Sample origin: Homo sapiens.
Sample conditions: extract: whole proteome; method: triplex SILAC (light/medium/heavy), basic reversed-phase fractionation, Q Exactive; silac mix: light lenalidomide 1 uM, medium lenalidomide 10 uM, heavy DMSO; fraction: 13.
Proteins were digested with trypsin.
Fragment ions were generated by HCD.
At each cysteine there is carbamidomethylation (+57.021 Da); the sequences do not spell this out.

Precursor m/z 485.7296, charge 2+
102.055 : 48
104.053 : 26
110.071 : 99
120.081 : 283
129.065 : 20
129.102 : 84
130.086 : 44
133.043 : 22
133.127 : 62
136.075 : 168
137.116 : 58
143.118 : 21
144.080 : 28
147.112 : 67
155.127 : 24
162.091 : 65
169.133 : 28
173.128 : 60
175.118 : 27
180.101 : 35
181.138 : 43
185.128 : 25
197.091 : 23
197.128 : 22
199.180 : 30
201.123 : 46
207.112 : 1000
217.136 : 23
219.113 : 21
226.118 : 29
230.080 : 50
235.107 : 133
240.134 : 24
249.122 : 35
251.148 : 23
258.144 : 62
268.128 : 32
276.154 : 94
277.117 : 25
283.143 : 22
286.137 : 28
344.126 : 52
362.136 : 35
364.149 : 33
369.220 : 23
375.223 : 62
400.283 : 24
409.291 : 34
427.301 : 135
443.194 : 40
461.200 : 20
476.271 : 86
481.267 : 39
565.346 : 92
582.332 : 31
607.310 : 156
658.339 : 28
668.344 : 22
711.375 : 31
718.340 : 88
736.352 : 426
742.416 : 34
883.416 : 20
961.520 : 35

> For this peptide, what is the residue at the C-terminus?
Lysine, symbol K.

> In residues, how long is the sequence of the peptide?
Residues: 8.

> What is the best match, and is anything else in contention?
- SFEMTVEK [confident]

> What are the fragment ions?
E immonium = 102.055 | M immonium = 104.053 | F immonium = 120.081 | y1-H2O = 129.102 | y1-NH3 = 130.086 | y1 = 147.112 | internal TV-CO = 173.128 | internal TV = 201.123 | a2 = 207.112 | b2 = 235.107 | internal FE-CO = 249.122 | y2-H2O = 258.144 | y2 = 276.154 | internal FE = 277.117 | internal EMT-H2O = 344.126 | internal EMT = 362.136 | b3 = 364.149 | y3 = 375.223 | y4 = 476.271 | y5 = 607.310 | y6-H2O = 718.340 | y6 = 736.352 | y7 = 883.416

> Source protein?
Gametogenetin-binding protein 2 (GGNBP2, Q9H3C7), residues 338 to 345.

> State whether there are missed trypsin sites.
It has none.

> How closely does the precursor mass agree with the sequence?
Theory gives m/z 485.7311; the error is then -3.2 ppm.